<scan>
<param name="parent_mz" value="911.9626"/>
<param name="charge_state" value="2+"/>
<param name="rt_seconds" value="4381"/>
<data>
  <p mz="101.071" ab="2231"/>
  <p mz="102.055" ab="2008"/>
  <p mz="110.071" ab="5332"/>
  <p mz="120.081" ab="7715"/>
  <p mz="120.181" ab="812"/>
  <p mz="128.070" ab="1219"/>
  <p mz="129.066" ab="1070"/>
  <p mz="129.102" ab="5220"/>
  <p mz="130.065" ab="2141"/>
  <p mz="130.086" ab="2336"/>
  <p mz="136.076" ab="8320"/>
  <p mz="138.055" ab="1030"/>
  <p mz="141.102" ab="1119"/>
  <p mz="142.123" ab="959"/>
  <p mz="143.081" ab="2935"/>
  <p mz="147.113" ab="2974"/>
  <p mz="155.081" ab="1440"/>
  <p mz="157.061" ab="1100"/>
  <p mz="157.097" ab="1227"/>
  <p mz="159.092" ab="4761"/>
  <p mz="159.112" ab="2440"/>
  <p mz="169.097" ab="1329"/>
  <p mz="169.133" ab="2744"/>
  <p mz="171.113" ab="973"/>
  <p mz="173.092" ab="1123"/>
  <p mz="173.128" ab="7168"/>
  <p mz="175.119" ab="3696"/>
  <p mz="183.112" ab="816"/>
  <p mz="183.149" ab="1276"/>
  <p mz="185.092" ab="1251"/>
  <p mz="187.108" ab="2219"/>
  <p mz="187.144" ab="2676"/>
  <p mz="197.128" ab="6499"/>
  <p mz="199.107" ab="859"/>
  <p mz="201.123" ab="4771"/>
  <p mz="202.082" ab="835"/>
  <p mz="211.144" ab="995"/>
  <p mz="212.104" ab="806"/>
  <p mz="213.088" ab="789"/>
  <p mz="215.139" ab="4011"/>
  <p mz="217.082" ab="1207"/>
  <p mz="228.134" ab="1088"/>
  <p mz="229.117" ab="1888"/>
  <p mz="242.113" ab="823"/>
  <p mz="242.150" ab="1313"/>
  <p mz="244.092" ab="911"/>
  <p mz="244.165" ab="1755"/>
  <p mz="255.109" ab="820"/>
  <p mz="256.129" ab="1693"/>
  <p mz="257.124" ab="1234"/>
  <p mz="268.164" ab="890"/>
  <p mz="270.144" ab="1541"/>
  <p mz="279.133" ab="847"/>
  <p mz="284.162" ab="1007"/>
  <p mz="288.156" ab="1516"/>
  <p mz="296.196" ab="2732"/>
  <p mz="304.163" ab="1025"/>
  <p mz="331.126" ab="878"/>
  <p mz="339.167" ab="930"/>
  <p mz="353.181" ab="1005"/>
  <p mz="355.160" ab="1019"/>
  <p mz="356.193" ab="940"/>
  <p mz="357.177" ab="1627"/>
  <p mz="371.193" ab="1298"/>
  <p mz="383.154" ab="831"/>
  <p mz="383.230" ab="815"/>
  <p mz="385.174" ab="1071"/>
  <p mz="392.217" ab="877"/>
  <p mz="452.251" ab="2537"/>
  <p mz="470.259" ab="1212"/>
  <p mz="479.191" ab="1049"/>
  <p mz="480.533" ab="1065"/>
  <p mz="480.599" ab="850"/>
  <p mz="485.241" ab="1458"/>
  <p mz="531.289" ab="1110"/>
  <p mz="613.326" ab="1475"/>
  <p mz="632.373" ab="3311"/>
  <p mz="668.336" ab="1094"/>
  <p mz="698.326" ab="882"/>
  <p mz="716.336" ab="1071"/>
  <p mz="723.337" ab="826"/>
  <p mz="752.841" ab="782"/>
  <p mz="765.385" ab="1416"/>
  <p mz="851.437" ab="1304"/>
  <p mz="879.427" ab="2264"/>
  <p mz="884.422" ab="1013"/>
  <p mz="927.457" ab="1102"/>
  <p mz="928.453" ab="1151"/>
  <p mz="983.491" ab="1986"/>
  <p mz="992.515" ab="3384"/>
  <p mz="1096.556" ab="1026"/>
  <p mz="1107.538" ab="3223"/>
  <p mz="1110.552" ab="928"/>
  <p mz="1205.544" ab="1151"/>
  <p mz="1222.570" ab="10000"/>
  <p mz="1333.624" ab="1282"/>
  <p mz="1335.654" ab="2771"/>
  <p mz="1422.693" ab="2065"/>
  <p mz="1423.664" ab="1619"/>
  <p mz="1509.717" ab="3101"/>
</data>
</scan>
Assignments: y(1) 175.119, y(2) 304.163, y(4) 531.289, y(6) 765.385, y(7) 879.427, y(8) 992.515, y(9) 1107.538, y(10) 1222.570, y(11) 1335.654, y(11)²⁺ 668.336, y(12) 1422.693, y(13) 1509.717, b(2) 215.139, y(10)-NH3 1205.544, b(2)-H2O 197.128, b(3)-H2O 296.196, b(4)-H2O 383.230, b(5)-H2O 470.259, b(9)-NH3 927.457, a(2) 187.144, internal-TVS-H2O 270.144, internal-TVS 288.156, internal-NLE-H2O 339.167, internal-NLE 357.177, immonium E 102.055, immonium F 120.081, b(9)-NH3 iso1 928.453
Suggested sequence: ITVSSIN(deam)DINSFNLER
Reliability: confident, 99%
Other candidates: none
Modified residues: deamidation on N7
Formula: C78H127N21O29
Monoisotopic mass: 1821.9109 Da
Mass error: -0.1 ppm
Intensity explained: 37%
From protein: IGF-II mRNA-binding protein, isoform L (Imp, M9NF14)
Residues: 263-278
Species: Drosophila melanogaster
Residues whose order the peaks leave open: I1-T2, S11-F12, N13-L14

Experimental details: Sample origin: Drosophila melanogaster. Proteins were digested with trypsin. Instrument: Q Exactive, HCD.